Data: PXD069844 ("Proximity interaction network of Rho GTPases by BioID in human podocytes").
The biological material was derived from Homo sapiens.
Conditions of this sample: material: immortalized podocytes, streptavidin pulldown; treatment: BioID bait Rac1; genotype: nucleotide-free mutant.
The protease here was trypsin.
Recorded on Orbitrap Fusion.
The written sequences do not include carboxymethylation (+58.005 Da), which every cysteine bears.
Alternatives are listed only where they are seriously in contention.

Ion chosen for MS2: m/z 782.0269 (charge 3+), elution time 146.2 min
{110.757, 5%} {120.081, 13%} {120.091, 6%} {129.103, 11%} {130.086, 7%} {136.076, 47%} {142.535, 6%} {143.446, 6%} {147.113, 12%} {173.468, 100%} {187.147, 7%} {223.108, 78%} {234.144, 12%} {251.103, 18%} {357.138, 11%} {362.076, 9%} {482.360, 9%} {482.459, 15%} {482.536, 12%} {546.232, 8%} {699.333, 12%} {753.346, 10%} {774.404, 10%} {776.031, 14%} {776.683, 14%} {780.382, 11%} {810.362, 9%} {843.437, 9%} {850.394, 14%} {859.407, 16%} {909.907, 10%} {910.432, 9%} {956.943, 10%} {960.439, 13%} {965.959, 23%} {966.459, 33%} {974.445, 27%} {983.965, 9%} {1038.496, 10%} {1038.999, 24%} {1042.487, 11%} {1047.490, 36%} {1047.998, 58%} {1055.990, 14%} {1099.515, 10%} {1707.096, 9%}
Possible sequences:
#1 SYYNVVLQNILETENEYSK with a calcium ion in place of two protons (+37.947 Da); the site is not settled | 30%
Neutral mass: 2343.059 Da
Peak identities:
m/z 129.103: y1-18
m/z 130.086: y1-17
m/z 136.076: imm. Y
m/z 147.113: y1
m/z 223.108: a2
m/z 234.144: y2
m/z 251.103: b2
m/z 776.031: precursor-18^3+
m/z 850.394: y14-18^2+
m/z 859.407: y14^2+
m/z 965.959: y16^2+
m/z 966.459: y16^2+ isotope
m/z 1038.496: y17-18^2+
m/z 1038.999: y17-18^2+ isotope
m/z 1047.490: y17^2+
m/z 1047.998: y17^2+ isotope